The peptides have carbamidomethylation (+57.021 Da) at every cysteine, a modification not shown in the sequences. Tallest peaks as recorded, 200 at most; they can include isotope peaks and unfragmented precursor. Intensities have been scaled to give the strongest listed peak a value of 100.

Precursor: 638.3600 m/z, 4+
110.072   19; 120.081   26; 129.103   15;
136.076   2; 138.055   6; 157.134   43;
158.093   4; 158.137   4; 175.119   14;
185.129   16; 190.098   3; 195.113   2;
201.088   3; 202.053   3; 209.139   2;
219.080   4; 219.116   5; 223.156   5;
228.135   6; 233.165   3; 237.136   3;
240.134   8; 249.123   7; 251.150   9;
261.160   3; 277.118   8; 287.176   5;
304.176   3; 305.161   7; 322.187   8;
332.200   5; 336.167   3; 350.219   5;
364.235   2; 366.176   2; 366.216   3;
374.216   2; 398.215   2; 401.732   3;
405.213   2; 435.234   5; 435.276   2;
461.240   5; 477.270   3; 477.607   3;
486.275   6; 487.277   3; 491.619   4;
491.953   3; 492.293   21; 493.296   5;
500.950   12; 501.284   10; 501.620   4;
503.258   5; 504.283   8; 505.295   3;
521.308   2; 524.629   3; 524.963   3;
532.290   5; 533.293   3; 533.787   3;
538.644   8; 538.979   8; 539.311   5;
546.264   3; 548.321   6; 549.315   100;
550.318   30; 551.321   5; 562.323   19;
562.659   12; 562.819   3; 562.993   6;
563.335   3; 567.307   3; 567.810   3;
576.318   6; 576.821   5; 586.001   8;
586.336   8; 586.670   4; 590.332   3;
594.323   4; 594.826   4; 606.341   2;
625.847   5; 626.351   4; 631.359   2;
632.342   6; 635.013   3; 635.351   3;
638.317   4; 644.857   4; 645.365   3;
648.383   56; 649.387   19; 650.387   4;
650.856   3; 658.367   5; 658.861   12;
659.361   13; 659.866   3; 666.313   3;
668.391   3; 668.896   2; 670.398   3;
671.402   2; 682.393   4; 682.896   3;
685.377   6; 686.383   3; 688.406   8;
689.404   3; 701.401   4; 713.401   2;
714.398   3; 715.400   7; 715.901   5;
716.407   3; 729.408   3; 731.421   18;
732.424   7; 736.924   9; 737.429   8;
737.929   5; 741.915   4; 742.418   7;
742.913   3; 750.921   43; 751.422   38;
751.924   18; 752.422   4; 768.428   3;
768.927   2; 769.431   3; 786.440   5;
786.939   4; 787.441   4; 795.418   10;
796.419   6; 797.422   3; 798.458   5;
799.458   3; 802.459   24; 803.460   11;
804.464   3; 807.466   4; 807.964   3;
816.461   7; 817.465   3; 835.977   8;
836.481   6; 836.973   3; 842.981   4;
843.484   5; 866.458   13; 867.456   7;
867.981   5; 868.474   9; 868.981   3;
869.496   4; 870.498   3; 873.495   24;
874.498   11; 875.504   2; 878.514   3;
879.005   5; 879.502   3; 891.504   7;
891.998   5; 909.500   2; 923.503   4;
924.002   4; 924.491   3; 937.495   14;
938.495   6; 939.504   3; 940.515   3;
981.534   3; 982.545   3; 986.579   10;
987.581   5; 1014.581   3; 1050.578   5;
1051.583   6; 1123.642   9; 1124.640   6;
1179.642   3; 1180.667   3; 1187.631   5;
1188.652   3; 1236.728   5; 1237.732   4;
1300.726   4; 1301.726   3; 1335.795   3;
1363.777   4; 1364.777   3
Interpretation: ALFEKVQPTHVIHLAAM[Oxidation]VGGLFR [secure]
Molecular formula: C118H188N32O29S; Organism: Homo sapiens
Identified fragments: {"175.119": "y1+", "322.187": "y2+", "435.276": "y3+", "492.293": "y4+", "549.315": "y5+", "648.383": "y6+", "795.418": "y7+", "398.215": "y7++", "866.458": "y8+", "937.495": "y9+", "1050.578": "y10+", "1187.631": "y11+", "594.323": "y11++", "1300.726": "y12+", "867.981": "y16++", "981.534": "y18++", "185.129": "b2+", "332.200": "b3+", "461.240": "b4+", "688.406": "b6+", "816.461": "b7+", "576.318": "b10++", "625.847": "b11++", "1363.777": "b12+", "682.393": "b12++", "750.921": "b13++", "500.950": "b13+++", "807.466": "b14++", "538.644": "b14+++", "842.981": "b15++", "562.323": "b15+++", "586.001": "b16+++", "635.013": "b17+++", "1188.652": "b22++", "158.093": "y1-NH3+", "304.176": "y2-H2O+", "305.161": "y2-NH3+", "532.290": "y5-NH3+", "631.359": "y6-NH3+", "731.421": "y7-CH4SO+", "366.216": "y7-CH4SO++", "802.459": "y8-CH4SO+", "873.495": "y9-CH4SO+", "986.579": "y10-CH4SO+", "1123.642": "y11-CH4SO+", "1236.728": "y12-CH4SO+", "1335.795": "y13-CH4SO+", "835.977": "y16-CH4SO++", "923.503": "y17-NH3++", "670.398": "b6-H2O+", "798.458": "b7-H2O+", "567.307": "b10-H2O++", "741.915": "b13-H2O++", "869.496": "b16-H2O++", "1179.642": "b22-H2O++", "157.134": "a2+", "209.139": "internal HV-CO", "219.080": "internal AM[Oxidation]", "223.156": "internal IH-CO", "228.135": "internal VQ", "233.165": "internal LF-CO", "237.136": "internal HV", "249.123": "internal FE-CO", "251.150": "internal IH", "261.160": "internal LF", "277.118": "internal FE", "336.167": "internal PTH", "350.219": "internal HVI", "364.235": "internal IHL", "405.213": "internal FEK", "435.234": "internal PTHV", "487.277": "internal HVIH", "504.283": "internal FEKV", "548.321": "internal PTHVI", "685.377": "internal PTHVIH", "110.072": "imm H", "120.081": "imm F", "158.137": "a2+ isotope", "493.296": "y4+ isotope", "501.284": "b13+++ isotope", "501.620": "b13+++ 2nd isotope", "533.293": "y5-NH3+ isotope", "538.979": "b14+++ isotope", "539.311": "b14+++ 2nd isotope", "550.318": "y5+ isotope", "551.321": "y5+ 2nd isotope", "562.659": "b15+++ isotope", "562.993": "b15+++ 2nd isotope", "567.810": "b10-H2O++ isotope", "576.821": "b10++ isotope", "586.336": "b16+++ isotope", "586.670": "b16+++ 2nd isotope", "594.826": "y11++ isotope", "626.351": "b11++ isotope", "635.351": "b17+++ isotope", "649.387": "y6+ isotope", "650.387": "y6+ 2nd isotope", "671.402": "b6-H2O+ isotope", "682.896": "b12++ isotope", "686.383": "internal PTHVIH isotope", "689.404": "b6+ isotope", "732.424": "y7-CH4SO+ isotope", "751.422": "b13++ isotope", "751.924": "b13++ 2nd isotope", "752.422": "b13++ 3rd isotope", "796.419": "y7+ isotope", "797.422": "y7+ 2nd isotope", "799.458": "b7-H2O+ isotope", "803.460": "y8-CH4SO+ isotope", "804.464": "y8-CH4SO+ 2nd isotope", "807.964": "b14++ isotope", "817.465": "b7+ isotope", "836.481": "y16-CH4SO++ isotope", "843.484": "b15++ isotope", "867.456": "y8+ isotope", "874.498": "y9-CH4SO+ isotope", "875.504": "y9-CH4SO+ 2nd isotope", "924.002": "y17-NH3++ isotope", "938.495": "y9+ isotope", "939.504": "y9+ 2nd isotope", "940.515": "y9+ 3rd isotope", "987.581": "y10-CH4SO+ isotope", "1051.583": "y10+ isotope", "1124.640": "y11-CH4SO+ isotope", "1237.732": "y12-CH4SO+ isotope", "1301.726": "y12+ isotope", "1364.777": "b12+ isotope"}

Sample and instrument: The sample under study is from Homo sapiens. Digestion was done with trypsin. Fragmentation: HCD.